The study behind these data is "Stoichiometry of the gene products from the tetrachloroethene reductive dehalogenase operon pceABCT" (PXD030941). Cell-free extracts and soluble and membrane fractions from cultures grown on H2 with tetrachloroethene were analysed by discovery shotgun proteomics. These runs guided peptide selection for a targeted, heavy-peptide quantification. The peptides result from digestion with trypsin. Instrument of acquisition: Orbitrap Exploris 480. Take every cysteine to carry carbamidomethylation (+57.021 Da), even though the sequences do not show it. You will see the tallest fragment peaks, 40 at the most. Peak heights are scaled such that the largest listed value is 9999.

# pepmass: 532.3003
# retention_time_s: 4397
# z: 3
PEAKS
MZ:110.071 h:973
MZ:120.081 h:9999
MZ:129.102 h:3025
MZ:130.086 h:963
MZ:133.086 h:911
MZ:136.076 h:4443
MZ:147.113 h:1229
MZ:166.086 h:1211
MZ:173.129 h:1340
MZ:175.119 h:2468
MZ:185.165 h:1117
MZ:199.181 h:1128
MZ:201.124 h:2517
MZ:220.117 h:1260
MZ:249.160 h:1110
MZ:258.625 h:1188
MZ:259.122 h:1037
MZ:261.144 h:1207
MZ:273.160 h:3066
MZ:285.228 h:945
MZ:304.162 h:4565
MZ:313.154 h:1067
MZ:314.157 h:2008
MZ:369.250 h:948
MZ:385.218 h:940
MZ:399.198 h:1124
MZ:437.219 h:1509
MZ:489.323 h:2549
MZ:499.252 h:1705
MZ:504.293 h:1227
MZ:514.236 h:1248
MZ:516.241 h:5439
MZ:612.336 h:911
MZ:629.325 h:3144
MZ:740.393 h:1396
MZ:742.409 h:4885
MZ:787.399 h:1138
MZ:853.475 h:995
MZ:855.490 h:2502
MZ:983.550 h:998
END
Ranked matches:
1. AQADLIQILLPDER [firm]
PTMs: none | Elemental formula: C70H119N19O23 | Monoisotopic mass: 1593.8726 Da | Precursor error: +4.0 ppm | Intensity explained: 37% | Cleavages seen: 8 of 13 | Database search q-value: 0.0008 | Precursor neutral mass: 1593.879 Da | Termini: one end was not made by the enzyme | Stretches of unproven order: A1-L5, P11-D12
Fragment matches: y1 = 175.119; y2 = 304.162; y4 = 516.241; y4++ = 258.625; y5 = 629.325; y6 = 742.409; y7 = 855.490; y8 = 983.550; b5 = 499.252; b6 = 612.336; b7 = 740.393; b8 = 853.475